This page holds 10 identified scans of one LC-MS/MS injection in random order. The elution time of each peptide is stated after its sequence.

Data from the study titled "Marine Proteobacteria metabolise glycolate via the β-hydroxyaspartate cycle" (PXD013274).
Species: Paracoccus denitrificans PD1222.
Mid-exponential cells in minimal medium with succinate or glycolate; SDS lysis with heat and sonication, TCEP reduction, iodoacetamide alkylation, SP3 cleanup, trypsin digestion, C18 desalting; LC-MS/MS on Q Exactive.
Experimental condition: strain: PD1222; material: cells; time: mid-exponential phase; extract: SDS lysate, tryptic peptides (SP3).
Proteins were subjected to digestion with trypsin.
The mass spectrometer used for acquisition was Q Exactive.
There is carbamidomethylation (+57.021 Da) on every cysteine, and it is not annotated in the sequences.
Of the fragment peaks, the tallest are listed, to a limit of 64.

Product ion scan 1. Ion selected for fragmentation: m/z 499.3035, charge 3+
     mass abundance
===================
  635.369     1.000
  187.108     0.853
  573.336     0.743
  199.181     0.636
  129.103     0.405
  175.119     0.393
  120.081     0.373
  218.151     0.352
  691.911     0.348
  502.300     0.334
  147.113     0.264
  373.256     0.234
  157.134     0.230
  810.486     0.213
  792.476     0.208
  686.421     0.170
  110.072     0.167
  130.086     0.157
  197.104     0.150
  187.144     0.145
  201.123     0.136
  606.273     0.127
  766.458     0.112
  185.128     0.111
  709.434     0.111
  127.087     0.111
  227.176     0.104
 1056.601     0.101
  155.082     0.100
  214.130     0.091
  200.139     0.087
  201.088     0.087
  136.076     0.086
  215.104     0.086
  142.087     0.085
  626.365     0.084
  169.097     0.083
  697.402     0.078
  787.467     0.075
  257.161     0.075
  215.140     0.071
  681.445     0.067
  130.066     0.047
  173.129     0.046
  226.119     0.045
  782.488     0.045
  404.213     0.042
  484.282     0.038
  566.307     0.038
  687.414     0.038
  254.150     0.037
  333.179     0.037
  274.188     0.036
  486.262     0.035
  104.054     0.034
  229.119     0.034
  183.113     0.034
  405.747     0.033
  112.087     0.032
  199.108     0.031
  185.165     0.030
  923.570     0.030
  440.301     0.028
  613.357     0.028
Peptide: LIGRPTATLAEVVR
Assignment confidence: secure, 99%
Also possible: none in contention
Fragment matches: 635.37 y12²⁺, 573.34 y5, 199.18 a2, 175.12 y1, 691.91 y13²⁺, 502.30 y4, 373.26 y3, 157.13 int LA-CO, 810.49 b8, 792.48 b8-H2O, 686.42 y6, 187.14 int TL-CO, 201.12 int EV-CO, 185.13 int LA, 709.43 b7, 227.18 b2, 1056.60 y10, 214.13 int GR, 201.09 int AE, 626.37 y12-H2O²⁺, 787.47 y7, 257.16 y2-NH3, 215.14 int TL, 681.45 a7, 782.49 a8, 274.19 y2, 229.12 int EV, 405.75 b8²⁺, 112.09 imm R-NH3, 199.11 int PT, 923.57 b9, 440.30 b4
tR = 61.0 min

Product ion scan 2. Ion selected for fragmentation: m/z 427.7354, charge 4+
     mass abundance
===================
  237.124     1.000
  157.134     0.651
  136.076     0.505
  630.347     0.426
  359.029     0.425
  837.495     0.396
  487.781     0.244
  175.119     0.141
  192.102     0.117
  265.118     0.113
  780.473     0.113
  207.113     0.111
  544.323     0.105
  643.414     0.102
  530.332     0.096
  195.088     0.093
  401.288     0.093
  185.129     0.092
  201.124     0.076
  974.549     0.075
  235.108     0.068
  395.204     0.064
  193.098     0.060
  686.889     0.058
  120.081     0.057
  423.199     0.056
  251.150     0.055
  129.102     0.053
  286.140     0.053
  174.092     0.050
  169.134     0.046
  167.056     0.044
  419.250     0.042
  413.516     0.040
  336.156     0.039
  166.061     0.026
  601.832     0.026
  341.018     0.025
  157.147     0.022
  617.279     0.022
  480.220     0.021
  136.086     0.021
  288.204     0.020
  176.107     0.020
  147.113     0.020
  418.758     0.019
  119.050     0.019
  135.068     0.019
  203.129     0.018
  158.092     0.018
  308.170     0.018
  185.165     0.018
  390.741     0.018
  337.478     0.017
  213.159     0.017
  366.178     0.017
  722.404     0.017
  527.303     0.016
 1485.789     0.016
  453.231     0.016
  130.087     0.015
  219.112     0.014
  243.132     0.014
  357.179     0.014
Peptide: TYAIGDIHGHLELLR
Assignment confidence: secure, 99%
Also possible: none in contention
Fragment matches: 237.12 a2, 157.13 int AI-CO, 136.08 imm Y, 630.35 y11²⁺, 837.50 y7, 487.78 y8²⁺, 175.12 y1, 265.12 b2, 780.47 y6, 207.11 int YA-CO, 544.32 y9²⁺, 643.41 y5, 530.33 y4, 195.09 int HG, 401.29 y3, 185.13 int AI, 974.55 y8, 235.11 int YA, 686.89 y12²⁺, 423.20 int GDIH, 251.15 int IH, 286.14 int IGD, 419.25 y7²⁺, 336.16 b3, 601.83 y10²⁺, 288.20 y2, 158.09 y1-NH3, 308.17 int IHG, 390.74 y6²⁺, 366.18 int DIH, 722.40 y13²⁺, 243.13 int LE, 357.18 int AIGD
tR = 69.5 min

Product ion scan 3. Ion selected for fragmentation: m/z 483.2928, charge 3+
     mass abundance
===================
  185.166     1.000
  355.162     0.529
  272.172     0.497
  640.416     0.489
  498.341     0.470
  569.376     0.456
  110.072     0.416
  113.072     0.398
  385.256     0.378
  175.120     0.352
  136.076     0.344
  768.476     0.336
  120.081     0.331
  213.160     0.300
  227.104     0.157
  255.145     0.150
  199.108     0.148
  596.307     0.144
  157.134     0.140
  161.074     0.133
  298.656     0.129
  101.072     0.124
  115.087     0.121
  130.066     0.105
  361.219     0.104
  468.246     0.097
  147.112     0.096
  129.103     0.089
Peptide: LVPEQLQAALLPR
Assignment confidence: secure, 99%
Also possible: none in contention
Fragment matches: 185.17 a2, 355.16 int PEQ, 272.17 y2, 640.42 y6, 498.34 y4, 569.38 y5, 385.26 y3, 175.12 y1, 768.48 y7, 213.16 b2, 227.10 int PE, 255.15 y2-NH3, 199.11 int PE-CO, 596.31 int PEQLQ, 101.07 imm Q, 468.25 int PEQL
tR = 91.5 min

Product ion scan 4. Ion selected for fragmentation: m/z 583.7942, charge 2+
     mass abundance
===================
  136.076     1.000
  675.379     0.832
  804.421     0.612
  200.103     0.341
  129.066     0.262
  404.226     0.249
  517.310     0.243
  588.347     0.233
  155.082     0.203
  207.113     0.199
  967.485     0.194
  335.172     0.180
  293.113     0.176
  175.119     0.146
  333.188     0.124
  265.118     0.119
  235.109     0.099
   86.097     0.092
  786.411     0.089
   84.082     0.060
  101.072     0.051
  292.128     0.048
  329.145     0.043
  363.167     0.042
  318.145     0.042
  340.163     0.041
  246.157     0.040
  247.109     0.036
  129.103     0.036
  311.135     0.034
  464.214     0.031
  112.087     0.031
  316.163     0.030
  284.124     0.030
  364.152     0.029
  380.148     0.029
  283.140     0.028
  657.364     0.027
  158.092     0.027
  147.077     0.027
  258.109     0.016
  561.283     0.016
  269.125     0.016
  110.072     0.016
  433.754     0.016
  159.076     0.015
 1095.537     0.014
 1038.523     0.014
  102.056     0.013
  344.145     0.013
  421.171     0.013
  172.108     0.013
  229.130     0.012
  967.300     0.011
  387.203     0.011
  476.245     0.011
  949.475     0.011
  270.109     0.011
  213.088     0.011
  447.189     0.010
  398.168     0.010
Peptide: AGAYESALASAR
Assignment confidence: secure, 99%
Also possible: none in contention
Fragment matches: 136.08 imm Y, 675.38 y7, 804.42 y8, 200.10 b3, 129.07 b2, 404.23 y4, 517.31 y5, 588.35 y6, 207.11 int AY-CO, 967.49 y9, 335.17 a4, 293.11 int YE, 175.12 y1, 333.19 y3, 265.12 int YE-CO, 235.11 int AY, 86.10 imm L/I, 786.41 y8-H2O, 101.07 a2, 292.13 int GAY, 363.17 b4, 246.16 y2, 112.09 imm R-NH3, 316.16 y3-NH3, 364.15 int AYE, 380.15 int YES, 657.36 y7-H2O, 158.09 y1-NH3, 159.08 int SA, 1095.54 y11, 1038.52 y10, 102.06 imm E, 421.17 int GAYE, 172.11 a3, 229.13 y2-NH3, 387.20 y4-NH3, 949.48 y9-H2O
tR = 33.2 min

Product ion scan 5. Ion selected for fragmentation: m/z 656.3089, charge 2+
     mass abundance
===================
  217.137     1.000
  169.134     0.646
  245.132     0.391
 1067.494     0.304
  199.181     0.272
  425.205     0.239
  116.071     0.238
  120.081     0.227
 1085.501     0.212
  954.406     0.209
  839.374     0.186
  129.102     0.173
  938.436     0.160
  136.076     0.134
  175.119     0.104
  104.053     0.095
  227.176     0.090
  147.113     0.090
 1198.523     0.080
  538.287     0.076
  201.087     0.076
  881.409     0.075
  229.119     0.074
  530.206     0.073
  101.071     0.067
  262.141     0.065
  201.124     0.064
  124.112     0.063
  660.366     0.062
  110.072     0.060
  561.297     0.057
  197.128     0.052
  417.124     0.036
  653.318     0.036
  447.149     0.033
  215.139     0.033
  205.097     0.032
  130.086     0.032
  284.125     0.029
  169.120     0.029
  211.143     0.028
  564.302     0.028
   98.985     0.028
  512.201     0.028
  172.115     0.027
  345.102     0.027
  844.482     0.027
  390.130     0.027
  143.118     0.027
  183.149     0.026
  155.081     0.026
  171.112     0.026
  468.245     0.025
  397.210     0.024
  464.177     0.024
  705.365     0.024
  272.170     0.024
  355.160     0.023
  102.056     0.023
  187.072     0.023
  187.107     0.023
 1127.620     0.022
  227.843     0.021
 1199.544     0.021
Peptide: IMLDGEDIYDK
Assignment confidence: secure, 99%
Also possible: none in contention
Fragment matches: 217.14 a2, 245.13 b2, 1067.49 y9, 425.21 y3, 954.41 y8, 839.37 y7, 129.10 y1-H2O, 136.08 imm Y, 104.05 imm M, 147.11 y1, 1198.52 y10, 538.29 y4, 229.12 int LD, 262.14 y2, 201.12 int LD-CO, 417.12 int DGED, 653.32 y5, 130.09 y1-NH3, 102.06 imm E, 187.07 int GE
tR = 59.3 min

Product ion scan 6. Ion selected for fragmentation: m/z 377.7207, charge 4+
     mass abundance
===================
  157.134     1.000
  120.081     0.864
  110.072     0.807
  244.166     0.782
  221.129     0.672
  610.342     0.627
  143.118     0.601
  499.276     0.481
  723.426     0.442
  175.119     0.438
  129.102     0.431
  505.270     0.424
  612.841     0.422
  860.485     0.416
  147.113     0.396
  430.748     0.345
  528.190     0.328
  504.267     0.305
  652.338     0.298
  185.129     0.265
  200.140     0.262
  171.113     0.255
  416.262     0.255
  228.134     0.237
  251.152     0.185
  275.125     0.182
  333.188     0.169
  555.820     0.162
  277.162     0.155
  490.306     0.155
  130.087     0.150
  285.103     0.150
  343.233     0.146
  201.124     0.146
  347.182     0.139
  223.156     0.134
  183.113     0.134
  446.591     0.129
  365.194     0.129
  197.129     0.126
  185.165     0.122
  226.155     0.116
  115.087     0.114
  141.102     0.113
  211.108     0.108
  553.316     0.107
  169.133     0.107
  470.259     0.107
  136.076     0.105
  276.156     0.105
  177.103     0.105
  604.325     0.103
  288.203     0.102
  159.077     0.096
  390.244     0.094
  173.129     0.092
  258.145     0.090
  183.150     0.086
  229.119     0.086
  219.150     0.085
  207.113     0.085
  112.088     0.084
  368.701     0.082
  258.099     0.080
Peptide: VALNIHHLGHQIR
Assignment confidence: secure, 99%
Also possible: none in contention
Fragment matches: 110.07 imm H, 610.34 y5, 143.12 a2, 499.28 y8²⁺, 723.43 y6, 175.12 y1, 612.84 y10²⁺, 860.49 y7, 430.75 y7²⁺, 171.11 b2, 416.26 y3, 333.19 y8³⁺, 555.82 y9²⁺, 277.16 y4²⁺, 446.59 y11³⁺, 365.19 int NIH, 553.32 y4, 604.33 y10-NH3²⁺, 288.20 y2, 112.09 imm R-NH3
tR = 30.8 min

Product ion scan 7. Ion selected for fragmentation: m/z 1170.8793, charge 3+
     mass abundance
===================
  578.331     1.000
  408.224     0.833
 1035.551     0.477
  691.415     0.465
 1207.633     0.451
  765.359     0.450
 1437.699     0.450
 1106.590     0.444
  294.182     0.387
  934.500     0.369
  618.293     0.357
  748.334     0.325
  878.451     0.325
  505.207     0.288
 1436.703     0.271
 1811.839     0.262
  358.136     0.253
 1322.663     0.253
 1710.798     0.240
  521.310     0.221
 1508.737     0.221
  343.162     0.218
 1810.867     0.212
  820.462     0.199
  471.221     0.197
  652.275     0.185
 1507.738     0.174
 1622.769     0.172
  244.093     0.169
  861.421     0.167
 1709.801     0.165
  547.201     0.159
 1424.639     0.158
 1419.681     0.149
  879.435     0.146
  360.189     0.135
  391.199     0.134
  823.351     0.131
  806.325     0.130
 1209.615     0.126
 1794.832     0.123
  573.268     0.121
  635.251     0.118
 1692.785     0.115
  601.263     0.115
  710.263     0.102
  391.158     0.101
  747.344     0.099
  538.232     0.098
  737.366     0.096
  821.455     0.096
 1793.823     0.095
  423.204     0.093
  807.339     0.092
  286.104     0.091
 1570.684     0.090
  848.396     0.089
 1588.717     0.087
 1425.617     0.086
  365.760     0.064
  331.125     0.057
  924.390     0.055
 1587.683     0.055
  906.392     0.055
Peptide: INDQFFITNDTDYLTSDANDTATNELGLNFK
Assignment confidence: secure, 99%
Also possible: none in contention
Fragment matches: 578.33 y5, 408.22 y3, 1035.55 y9, 691.42 y6, 1207.63 y11, 765.36 b6, 1437.70 y13 isotope, 1106.59 y10, 294.18 y2, 934.50 y8, 618.29 b5, 748.33 b6-NH3, 878.45 b7, 505.21 int NDQF, 1436.70 y13, 358.14 int NDQ, 1322.66 y12, 1710.80 y16 isotope, 521.31 y4, 1508.74 y14 isotope, 343.16 b3, 1810.87 y17, 820.46 y7, 471.22 b4, 1507.74 y14, 1622.77 y15, 244.09 int DQ, 861.42 b7-NH3, 1709.80 y16, 1424.64 b12, 1419.68 y13-NH3, 391.20 y3-NH3, 1794.83 y17-NH3 isotope, 1692.79 y16-NH3, 601.26 b5-NH3, 747.34 b6-H2O, 538.23 int DQFF, 737.37 a6, 1793.82 y17-NH3, 423.20 int QFF, 1570.68 b13-NH3, 331.13 int TND
tR = 116.5 min

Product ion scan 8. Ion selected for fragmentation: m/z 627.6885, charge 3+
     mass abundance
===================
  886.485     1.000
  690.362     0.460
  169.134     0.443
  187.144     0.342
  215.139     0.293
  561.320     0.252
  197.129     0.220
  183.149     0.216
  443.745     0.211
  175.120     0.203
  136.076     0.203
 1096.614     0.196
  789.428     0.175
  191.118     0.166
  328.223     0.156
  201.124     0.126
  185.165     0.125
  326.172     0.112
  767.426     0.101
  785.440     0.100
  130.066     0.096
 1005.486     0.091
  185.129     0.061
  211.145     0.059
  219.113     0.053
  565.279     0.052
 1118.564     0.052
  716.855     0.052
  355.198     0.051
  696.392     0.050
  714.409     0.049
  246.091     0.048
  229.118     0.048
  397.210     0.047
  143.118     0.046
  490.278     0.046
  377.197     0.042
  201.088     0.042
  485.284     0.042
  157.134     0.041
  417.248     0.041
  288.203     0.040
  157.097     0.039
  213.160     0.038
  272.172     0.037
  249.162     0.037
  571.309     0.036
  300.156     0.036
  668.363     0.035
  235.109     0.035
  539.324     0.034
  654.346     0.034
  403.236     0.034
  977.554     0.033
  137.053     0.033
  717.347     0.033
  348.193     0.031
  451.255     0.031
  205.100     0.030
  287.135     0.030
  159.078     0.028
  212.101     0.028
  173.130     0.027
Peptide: TLLVESAAPIPVEALMAR
Assignment confidence: secure, 99%
Also possible: none in contention
Fragment matches: 886.49 y8, 690.36 y6, 187.14 a2, 215.14 b2, 561.32 y5, 197.13 b2-H2O, 183.15 int PI-CO, 443.75 y8²⁺, 175.12 y1, 1096.61 y10, 789.43 y7, 328.22 b3, 201.12 int VE-CO, 185.17 int LV-CO, 326.17 int PVE, 767.43 b8-H2O, 785.44 b8, 185.13 int AL, 211.15 int PI, 696.39 b7-H2O, 714.41 b7, 229.12 int VE, 397.21 int PVEA, 490.28 y4, 377.20 y3, 201.09 int EA, 157.13 int AL-CO, 213.16 int LV, 300.16 int VEA, 159.08 int SA
tR = 118.0 min

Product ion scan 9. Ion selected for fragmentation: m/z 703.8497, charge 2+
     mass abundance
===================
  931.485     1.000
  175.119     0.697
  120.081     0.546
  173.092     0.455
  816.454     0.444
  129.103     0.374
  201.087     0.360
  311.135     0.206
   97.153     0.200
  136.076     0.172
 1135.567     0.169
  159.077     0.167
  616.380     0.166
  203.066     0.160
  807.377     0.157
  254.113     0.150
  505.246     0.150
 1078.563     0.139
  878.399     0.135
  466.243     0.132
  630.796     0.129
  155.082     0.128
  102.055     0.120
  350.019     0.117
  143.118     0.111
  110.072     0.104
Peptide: EAAGFDAEAEIKR
Assignment confidence: secure, 99%
Also possible: none in contention
Fragment matches: 931.49 y8, 175.12 y1, 120.08 imm F, 173.09 a2, 816.45 y7, 201.09 b2, 311.14 b4-H2O, 1135.57 y10, 616.38 y5, 254.11 b3-H2O, 1078.56 y9, 466.24 y8²⁺, 102.06 a1
tR = 31.8 min

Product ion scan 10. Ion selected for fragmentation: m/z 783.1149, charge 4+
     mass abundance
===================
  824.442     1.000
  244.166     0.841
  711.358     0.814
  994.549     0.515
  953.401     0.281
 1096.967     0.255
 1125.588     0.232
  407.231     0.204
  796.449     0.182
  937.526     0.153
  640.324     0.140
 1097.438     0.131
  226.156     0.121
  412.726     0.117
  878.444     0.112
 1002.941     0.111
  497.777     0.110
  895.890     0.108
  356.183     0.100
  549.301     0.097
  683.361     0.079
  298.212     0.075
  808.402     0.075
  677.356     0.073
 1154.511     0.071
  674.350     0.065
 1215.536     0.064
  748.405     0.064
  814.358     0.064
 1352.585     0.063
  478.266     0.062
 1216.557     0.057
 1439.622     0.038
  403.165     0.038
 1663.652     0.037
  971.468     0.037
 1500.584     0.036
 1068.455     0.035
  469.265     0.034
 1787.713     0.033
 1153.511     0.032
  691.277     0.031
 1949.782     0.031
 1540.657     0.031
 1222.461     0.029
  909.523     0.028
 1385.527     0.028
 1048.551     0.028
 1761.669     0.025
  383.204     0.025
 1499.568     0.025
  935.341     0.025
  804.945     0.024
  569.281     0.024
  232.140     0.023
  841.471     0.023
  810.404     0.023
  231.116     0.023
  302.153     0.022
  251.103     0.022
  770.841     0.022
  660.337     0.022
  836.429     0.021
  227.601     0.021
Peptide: RPEWAALLGMVDYSTSHDEYMQAAYPK
Assignment confidence: secure, 99%
Also possible: none in contention
Fragment matches: 824.44 b7, 244.17 y2, 711.36 b6, 994.55 b9, 953.40 y16²⁺, 1096.97 y19²⁺, 1125.59 b10, 407.23 y3, 796.45 a7, 937.53 b8, 640.32 b5, 226.16 y2-H2O, 412.73 b7²⁺, 1002.94 y17²⁺, 497.78 b9²⁺, 895.89 y15²⁺, 356.18 b6²⁺, 549.30 y5, 683.36 a6, 298.21 int ALL, 808.40 y7, 677.36 y6, 1215.54 y10, 814.36 y14²⁺, 1352.59 y11, 478.27 y4, 1439.62 y12, 403.17 int GMVD, 971.47 y8, 1068.46 y18²⁺, 469.27 b8²⁺, 1153.51 y20²⁺, 383.20 b3, 569.28 b4, 231.12 int MV, 302.15 int LGM, 251.10 int YS, 770.84 y13²⁺, 660.34 y6-NH3
tR = 112.8 min